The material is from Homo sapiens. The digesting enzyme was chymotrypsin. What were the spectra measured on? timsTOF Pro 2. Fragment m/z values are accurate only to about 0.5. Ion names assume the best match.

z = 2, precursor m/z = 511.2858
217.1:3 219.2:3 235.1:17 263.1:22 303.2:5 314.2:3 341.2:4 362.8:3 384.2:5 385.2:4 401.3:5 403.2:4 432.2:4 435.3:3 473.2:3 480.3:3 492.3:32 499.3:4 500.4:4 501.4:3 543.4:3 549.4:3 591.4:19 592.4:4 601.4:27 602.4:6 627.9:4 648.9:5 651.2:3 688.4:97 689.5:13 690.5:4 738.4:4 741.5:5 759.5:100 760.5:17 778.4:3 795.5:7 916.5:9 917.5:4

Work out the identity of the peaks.
759.5 [y7], 688.4 [y6], 601.4 [y5], 263.1 [b2], 235.1 [a2], 760.5 [y7 iso1], 689.5 [y6 iso1], 602.4 [y5 iso1], 741.5 [y7-H2O], 401.3 [y3], 500.4 [y4], 403.2 [b4-H2O]

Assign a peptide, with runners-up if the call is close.
#1 DFASTVRIL (confidence 99%)

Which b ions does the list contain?
b2.